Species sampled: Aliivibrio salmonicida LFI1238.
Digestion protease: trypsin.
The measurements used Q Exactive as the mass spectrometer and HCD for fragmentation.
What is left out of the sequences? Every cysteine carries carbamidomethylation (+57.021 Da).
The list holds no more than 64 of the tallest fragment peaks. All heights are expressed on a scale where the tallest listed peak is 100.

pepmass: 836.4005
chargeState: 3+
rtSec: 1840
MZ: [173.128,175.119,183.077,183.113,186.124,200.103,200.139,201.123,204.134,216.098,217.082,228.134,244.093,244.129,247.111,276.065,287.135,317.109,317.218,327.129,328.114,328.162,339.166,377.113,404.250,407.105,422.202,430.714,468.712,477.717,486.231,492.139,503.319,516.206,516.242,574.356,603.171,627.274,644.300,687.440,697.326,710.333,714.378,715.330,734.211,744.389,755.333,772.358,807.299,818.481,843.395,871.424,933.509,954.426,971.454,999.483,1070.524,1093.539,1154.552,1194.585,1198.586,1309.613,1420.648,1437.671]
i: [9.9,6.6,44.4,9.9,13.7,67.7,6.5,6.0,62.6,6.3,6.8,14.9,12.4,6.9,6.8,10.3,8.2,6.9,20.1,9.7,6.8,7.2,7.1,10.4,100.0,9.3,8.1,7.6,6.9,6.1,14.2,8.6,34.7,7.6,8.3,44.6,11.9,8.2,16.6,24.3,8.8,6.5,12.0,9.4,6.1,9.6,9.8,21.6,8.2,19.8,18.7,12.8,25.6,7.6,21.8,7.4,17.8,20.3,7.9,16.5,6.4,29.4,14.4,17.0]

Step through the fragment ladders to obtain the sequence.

The neutral mass of the precursor (m/z 836.4005, 3+) is 2506.180 Da.

y ladder, starting at 19.018 for water plus a proton, read from the C-terminus:
y2 204.134: +185.116 = a gap consistent with G + K
y3 317.218: +113.084 = L/I
y4 404.250: +87.032 = S
y5 503.319: +99.069 = V
y6 574.356: +71.037 = A
y7 687.440: +113.084 = L/I
y8 818.481: +131.041 = M
y9 933.509: +115.028 = D
y10 1093.539: +160.030 = C(+57.02)
y11 1194.585: +101.046 = T
y12 1309.613: +115.028 = D
y13 1437.671: +128.058 = Q
Between the last y ion and the whole peptide (MH+): 1069.52 = a gap that this step does not resolve

b series from the N-terminal end, starting value H+ (1.007):
b2 200.103: +199.096 = a gap consistent with A + Q
b3 287.135: +87.032 = S
b5 516.206: +229.071 = a gap consistent with D + N
b6 644.300: +128.094 = K
b7 715.330: +71.030 = A
b8 843.395: +128.065 = Q
b9 971.454: +128.059 = Q
b10 1070.524: +99.070 = V
b11 1198.586: +128.062 = Q

Sequence with mass gaps: <gap 199.096>S<gap 229.071>KAQQVQDTCDMLAVSL<gap 185.116>. I and L are not distinguished.

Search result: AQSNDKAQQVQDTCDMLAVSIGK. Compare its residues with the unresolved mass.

199.096: AQ, 199.096 by calculation
229.071: ND, 229.070 by calculation
185.116: GK, 185.116 by calculation
Whole peptide: calculated 2506.179 Da, measured 2506.180.

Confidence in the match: firm
Assignments: y2 204.134, y3 317.218, y4 404.250, y5 503.319, y6 574.356, y7 687.440, y8 818.481, y9 933.509, y10 1093.539, y11 1194.585, y12 1309.613, y13 1437.671, y21++ 1154.552, b2 200.103, b3 287.135, b5 516.206, b6 644.300, b7 715.330, b8 843.395, b8++ 422.202, b9 971.454, b9++ 486.231, b10 1070.524, b11 1198.586, y2-H2O 186.124, y13-NH3 1420.648, y13-H2O++ 710.333, b2-NH3 183.077, b6-NH3 627.274, b7-H2O 697.326, b9-NH3 954.426, b9-NH3++ 477.717, internal SI-CO 173.128, internal SI-H2O 183.113, internal KA 200.139, internal SI 201.123, internal QS 216.098, internal DT 217.082, internal QV 228.134, internal QD 244.093, internal DK 244.129, internal CD 276.065, internal SND 317.109, internal AQQ 328.162, internal DTC 377.113, internal CDM 407.105, internal DTCD 492.139